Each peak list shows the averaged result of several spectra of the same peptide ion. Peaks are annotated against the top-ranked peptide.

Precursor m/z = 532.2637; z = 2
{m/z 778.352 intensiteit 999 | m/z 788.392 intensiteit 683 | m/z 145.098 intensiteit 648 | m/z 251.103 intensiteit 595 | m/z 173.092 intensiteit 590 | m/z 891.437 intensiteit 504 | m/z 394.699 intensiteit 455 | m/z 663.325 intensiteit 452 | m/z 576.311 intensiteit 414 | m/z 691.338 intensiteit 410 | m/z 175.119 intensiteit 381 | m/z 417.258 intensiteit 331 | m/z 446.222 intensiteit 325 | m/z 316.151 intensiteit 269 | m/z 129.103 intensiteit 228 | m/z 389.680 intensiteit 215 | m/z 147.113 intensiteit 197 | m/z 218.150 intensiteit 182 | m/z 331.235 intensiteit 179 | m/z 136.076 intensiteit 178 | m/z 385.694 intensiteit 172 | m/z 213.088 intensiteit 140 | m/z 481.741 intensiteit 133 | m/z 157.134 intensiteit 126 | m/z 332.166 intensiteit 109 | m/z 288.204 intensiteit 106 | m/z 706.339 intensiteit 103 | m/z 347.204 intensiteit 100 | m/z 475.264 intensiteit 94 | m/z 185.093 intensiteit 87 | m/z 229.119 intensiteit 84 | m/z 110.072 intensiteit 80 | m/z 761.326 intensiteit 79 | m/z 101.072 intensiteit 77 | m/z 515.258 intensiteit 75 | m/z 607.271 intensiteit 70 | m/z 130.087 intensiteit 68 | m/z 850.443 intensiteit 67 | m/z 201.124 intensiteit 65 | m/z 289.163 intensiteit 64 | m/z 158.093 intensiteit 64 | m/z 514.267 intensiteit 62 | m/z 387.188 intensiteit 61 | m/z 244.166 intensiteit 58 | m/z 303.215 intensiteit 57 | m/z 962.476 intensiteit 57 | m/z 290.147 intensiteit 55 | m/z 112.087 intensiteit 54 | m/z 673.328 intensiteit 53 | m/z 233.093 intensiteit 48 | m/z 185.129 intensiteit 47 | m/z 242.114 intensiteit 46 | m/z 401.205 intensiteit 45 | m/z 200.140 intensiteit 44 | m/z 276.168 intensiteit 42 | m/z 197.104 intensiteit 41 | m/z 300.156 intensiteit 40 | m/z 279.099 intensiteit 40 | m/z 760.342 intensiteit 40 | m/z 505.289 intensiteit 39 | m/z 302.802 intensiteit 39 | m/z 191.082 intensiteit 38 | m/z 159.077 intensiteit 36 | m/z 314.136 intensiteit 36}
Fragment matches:
| m/z | ion |
|---|---|
| 175.119 | y1+ +R |
| 289.163 | y2+ +N |
| 417.258 | y3+ +K |
| 663.325 | y5+ +MD |
| 332.166 | y5++ |
| 778.352 | y6+ +D |
| 389.680 | y6++ |
| 891.437 | y7+ +I |
| 446.222 | y7++ |
| 962.476 | y8+ +A |
| 481.741 | y8++ |
| 173.092 | b2+ +TA |
| 401.205 | b4+ +ID |
| 158.093 | y1-NH3+ |
| 514.267 | y4-H2O+ |
| 515.258 | y4-NH3+ |
| 760.342 | y6-H2O+ |
| 761.326 | y6-NH3+ |
| 145.098 | a2+ |
| 157.134 | int. AI-CO |
| 185.129 | int. AI |
| 201.124 | int. ID-CO |
| 229.119 | int. ID |
| 300.156 | int. AID |
| 112.087 | immonium R-NH3 |
Proposed sequence: TAIDMDKNR, 99%
Molecular formula: C42H74N14O16S; Theoretical neutral mass: 1062.5128 Da; Intensity explained: 50%; Bonds covered: 7 of 8; From protein: Chromosome partition protein MukF (mukF, P60293)

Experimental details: Biological source: Escherichia coli. The fragments were produced by HCD.